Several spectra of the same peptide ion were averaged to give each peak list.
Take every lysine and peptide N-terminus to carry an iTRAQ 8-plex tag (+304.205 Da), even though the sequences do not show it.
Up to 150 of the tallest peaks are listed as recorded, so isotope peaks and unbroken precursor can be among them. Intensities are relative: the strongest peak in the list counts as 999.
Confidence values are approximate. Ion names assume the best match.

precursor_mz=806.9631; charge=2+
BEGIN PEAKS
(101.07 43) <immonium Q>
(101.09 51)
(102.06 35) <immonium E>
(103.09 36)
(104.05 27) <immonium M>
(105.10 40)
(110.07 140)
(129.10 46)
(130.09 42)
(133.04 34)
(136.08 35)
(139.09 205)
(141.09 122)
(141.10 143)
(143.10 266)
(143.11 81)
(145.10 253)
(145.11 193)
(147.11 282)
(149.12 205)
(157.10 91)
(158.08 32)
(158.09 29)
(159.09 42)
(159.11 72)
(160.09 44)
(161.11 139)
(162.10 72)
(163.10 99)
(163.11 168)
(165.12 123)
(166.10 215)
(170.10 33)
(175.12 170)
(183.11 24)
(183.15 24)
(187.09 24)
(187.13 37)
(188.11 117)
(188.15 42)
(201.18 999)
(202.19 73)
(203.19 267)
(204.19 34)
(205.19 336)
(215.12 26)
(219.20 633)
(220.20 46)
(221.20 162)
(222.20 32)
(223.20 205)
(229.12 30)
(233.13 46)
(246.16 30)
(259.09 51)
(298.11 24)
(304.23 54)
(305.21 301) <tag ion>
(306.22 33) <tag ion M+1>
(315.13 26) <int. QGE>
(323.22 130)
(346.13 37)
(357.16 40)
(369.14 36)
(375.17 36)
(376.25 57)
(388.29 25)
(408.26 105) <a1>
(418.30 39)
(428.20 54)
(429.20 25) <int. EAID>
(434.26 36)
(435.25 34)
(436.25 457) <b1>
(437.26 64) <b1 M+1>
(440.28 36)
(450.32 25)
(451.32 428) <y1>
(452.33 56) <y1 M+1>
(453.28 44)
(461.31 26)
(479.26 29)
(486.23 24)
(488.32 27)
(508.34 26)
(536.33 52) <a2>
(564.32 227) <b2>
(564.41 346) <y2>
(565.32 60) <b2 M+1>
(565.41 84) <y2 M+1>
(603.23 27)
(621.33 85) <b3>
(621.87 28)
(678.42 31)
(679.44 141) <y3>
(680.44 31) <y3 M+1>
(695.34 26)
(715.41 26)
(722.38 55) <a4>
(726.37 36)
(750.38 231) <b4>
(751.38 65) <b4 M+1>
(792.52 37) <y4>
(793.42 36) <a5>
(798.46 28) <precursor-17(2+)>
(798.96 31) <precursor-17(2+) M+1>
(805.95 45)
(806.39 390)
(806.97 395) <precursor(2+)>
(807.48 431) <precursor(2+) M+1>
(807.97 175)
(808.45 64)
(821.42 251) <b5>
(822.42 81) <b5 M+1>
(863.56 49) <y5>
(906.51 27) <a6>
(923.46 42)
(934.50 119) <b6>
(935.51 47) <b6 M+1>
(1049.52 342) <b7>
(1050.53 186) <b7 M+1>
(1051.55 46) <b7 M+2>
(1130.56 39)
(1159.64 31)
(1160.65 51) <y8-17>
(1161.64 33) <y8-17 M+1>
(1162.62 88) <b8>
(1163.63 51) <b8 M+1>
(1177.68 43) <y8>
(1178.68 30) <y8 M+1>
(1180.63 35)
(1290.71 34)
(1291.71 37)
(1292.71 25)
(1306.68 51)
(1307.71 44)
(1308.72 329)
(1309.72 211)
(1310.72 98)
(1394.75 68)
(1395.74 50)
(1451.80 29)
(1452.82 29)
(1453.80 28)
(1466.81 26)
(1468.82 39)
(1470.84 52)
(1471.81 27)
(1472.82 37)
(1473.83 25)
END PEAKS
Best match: MQGEAIDIK - 99%
Modifications: only the fixed ones | Formula: C56[13C]14H121N17[15N]2O21S | Theoretical neutral mass: 1611.9116 Da | Bonds covered: 8 of 8 | Protein match: Dual-specificity RNA methyltransferase RlmN (rlmN, P36979) | Protein positions: 374-382 | Order taken from the database: none

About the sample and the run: Species: Escherichia coli. Fragmentation = HCD.